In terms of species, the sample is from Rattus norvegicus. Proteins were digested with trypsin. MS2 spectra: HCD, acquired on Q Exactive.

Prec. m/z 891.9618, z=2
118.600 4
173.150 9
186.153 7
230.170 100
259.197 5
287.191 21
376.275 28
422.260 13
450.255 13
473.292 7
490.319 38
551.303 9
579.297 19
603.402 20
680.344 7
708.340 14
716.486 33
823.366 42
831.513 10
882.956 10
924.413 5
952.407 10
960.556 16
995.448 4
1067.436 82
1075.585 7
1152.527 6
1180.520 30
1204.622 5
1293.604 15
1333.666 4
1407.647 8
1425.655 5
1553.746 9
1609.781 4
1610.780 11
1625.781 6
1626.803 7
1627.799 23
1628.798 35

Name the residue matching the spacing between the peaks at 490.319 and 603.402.
That is a gap of 113.083, so it matches leucine or isoleucine (L/I) (residue mass 113.084).

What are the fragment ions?
whole tag 230.170; b7 1067.436; b5 823.366; y2 490.319; y4 716.486; b8 1180.520; y1 376.275; b1 287.191; y3 603.402; b3 579.297; y6 960.556; b9 1293.604; b4 708.340; b2 450.255; a2 422.260; prec-H2O²⁺ 882.956; y5 831.513; b6 952.407; a3 551.303; b10 1407.647; a4 680.344; y2-NH3 473.292; y7 1075.585; a8 1152.527; a1 259.197; y8 1204.622; a6 924.413; y9 1333.666

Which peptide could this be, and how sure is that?
[+229.1629]-GYEEDEDIINK[+229.1629]
ID confidence: almost certain
Close rivals: none

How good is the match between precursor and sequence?
The calculated m/z equals 891.9617; accordingly, the error equals +0.1 ppm.

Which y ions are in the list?
y1, y2, y3, y4, y5, y6, y7, y8 and y9.

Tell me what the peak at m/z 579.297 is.
m/z 579.297, ion b3, the first 3 residues (GYE), charge 1+.